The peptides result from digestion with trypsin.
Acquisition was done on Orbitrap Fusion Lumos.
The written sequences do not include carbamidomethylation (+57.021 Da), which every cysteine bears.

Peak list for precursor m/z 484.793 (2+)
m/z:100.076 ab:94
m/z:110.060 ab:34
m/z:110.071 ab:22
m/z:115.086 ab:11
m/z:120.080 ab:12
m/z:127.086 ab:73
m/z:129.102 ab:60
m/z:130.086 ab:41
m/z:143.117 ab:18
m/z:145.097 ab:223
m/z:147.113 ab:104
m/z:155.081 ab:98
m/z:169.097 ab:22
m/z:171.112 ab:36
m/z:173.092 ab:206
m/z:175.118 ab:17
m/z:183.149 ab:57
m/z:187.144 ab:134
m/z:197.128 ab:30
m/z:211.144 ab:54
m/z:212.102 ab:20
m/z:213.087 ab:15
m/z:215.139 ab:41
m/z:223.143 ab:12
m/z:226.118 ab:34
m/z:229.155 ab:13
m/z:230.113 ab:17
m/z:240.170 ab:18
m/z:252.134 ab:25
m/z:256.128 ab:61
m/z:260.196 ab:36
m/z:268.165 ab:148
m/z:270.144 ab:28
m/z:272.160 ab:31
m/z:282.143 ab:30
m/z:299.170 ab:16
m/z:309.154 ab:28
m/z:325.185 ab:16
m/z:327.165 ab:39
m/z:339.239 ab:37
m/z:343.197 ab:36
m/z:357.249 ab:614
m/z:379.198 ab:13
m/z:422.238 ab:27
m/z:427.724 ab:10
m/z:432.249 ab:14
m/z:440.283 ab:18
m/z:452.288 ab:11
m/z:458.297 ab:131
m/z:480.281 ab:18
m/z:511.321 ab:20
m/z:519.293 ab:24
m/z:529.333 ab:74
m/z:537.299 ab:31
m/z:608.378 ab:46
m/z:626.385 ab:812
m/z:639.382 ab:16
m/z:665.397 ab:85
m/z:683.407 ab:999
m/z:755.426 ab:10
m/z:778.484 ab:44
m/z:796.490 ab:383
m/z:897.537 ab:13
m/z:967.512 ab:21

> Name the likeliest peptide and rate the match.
{"ATLGPATPLK": "confident, 99%"}

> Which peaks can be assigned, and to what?
y1+ at 147.113; y2+ at 260.196; y3+ at 357.249; y4+ at 458.297; y5+ at 529.333; y6+ at 626.385; y7+ at 683.407; y8+ at 796.490; y9+ at 897.537; b2+ at 173.092; b4+ at 343.197; y1-H2O+ at 129.102; y1-NH3+ at 130.086; y3-H2O+ at 339.239; y4-H2O+ at 440.283; y5-H2O+ at 511.321; y6-H2O+ at 608.378; y7-H2O+ at 665.397; y8-H2O+ at 778.484; b2-H2O+ at 155.081; b3-H2O+ at 268.165; b4-H2O+ at 325.185; b5-H2O+ at 422.238; a2+ at 145.097; internal LG-CO at 143.117; internal PA at 169.097; internal LG at 171.112; internal PL-CO at 183.149; internal TL-CO at 187.144; internal TL-H2O at 197.128; internal PL at 211.144; internal TL at 215.139; internal GPA at 226.118; internal PAT-H2O at 252.134; internal PAT at 270.144; internal TLG at 272.160; internal GPAT at 327.165; internal PATPL at 480.281

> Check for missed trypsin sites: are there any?
No, none.